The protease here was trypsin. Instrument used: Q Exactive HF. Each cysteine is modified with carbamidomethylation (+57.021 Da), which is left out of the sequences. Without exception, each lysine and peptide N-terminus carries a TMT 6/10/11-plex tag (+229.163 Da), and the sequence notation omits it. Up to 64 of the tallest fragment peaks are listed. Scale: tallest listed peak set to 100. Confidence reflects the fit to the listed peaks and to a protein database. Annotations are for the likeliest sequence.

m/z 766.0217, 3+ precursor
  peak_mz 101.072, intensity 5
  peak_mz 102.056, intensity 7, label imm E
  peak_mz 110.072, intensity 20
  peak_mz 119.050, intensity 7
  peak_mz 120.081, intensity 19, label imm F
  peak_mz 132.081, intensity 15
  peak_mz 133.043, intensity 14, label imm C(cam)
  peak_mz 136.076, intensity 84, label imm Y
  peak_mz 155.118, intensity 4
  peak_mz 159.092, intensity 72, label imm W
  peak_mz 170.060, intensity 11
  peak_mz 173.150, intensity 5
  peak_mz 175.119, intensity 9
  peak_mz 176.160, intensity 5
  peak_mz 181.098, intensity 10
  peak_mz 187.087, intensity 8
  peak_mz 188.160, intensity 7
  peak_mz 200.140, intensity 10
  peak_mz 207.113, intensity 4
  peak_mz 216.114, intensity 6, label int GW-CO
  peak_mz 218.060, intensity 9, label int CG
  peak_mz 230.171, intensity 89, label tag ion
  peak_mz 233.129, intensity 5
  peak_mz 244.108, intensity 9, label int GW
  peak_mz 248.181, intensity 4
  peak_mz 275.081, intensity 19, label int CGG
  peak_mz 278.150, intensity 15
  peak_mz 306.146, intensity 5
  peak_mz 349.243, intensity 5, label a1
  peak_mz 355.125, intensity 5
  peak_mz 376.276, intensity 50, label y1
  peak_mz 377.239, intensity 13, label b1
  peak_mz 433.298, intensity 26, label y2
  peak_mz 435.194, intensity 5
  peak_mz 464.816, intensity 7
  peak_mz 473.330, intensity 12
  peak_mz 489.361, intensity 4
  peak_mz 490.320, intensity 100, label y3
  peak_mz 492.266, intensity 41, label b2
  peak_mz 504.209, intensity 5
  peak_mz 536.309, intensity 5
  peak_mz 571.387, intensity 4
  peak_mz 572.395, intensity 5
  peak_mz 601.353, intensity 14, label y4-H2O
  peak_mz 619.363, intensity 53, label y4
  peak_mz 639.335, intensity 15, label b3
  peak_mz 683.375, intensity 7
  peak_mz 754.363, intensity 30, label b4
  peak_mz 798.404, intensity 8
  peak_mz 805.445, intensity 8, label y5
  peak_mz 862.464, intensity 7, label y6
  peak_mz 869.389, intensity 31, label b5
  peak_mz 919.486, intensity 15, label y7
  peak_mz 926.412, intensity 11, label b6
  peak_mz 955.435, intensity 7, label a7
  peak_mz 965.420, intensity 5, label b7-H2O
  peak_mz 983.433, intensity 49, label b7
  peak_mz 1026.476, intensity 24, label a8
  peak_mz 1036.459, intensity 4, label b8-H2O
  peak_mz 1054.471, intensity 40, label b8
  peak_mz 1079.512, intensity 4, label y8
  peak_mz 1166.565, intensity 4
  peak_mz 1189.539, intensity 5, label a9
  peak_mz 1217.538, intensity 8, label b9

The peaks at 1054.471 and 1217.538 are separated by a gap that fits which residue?
Spacing 163.067 -> tyrosine (Y), residue mass 163.063.

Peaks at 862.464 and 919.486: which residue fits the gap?
Taking the difference yields 57.022, in agreement with glycine (G), residue mass 57.021.

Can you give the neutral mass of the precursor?
The calculation (m/z − 1.00728) × 3 returns 2295.043 Da.

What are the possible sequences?
  FDFDDGGAYCGGWEGGK - confident, 99%

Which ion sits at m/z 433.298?
Assignment for m/z 433.298: y2, i.e. the last 2 residues (GK), charge 1+.

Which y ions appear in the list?
y1, y2, y3, y4, y5, y6, y7 and y8.

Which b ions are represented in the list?
b1, b2, b3, b4, b5, b6, b7, b8 and b9.